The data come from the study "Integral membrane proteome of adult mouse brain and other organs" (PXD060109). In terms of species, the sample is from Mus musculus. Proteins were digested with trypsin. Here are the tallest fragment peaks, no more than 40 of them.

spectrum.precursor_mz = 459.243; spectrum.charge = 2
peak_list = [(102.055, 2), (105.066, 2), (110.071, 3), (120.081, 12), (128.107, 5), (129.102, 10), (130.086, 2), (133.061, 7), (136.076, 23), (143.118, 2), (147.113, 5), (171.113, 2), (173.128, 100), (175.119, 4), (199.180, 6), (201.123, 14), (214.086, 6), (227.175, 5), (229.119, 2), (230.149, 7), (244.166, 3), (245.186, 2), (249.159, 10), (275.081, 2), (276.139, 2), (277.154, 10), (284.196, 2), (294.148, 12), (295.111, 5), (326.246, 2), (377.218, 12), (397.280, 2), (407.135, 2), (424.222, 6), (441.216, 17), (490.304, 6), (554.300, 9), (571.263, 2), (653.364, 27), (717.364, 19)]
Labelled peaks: 147.113 y1 +K, 294.148 y2 +M[Oxidation], 441.216 y3 +F, 554.300 y4 +L, 717.364 y5 +Y, 201.123 b2 +SI, 129.102 y1-18, 130.086 y1-17, 230.149 y2-64, 276.139 y2-18, 377.218 y3-64, 490.304 y4-64, 653.364 y5-64, 173.128 a2, 249.159 int. IY-28, 277.154 int. IY, 295.111 int. FM[Oxidation], 424.222 int. YLF, 120.081 immonium F, 136.076 immonium Y
Best match: SIYLFM[Oxidation]K
Est. probability: 0.99
Modifications: oxidation on M6; Molecular formula: C44H68N8O11S; Theoretical neutral mass: 916.4728 Da; Bonds covered: 5 of 6; Protein: MICOS complex subunit Mic27 (Apool, Q78IK4); Position in protein: 81-87; Organism: Mus musculus; Neutral mass: 916.471 Da